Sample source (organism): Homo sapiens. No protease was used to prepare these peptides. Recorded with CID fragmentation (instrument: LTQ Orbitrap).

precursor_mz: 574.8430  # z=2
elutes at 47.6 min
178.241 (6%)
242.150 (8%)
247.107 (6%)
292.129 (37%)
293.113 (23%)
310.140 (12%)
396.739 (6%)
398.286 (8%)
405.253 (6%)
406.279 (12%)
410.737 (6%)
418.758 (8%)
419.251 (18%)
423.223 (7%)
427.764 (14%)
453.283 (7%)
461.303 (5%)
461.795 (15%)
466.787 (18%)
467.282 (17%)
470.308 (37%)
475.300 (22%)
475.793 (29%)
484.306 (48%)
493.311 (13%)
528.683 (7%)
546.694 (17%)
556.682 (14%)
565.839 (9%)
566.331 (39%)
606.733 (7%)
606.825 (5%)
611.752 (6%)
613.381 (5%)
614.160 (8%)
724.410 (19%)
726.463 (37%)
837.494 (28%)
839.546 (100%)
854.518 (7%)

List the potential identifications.
1. RLKTNILQY	very strong

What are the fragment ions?
y2 (310.14), y3 (423.22), b3 (398.29), b5 (613.38), b6 (726.46), b7 (839.55), b8++ (484.31), y2-H2O (292.13), y2-NH3 (293.11), b8-H2O++ (475.30), b8-NH3++ (475.79), precursor-H2O++ (565.84), precursor-NH3++ (566.33), int LQ (242.15)

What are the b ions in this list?
b3, b5, b6, b7 and b8.

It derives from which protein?
Retinoblastoma-associated protein (RB1, P06400), residues 763 to 771.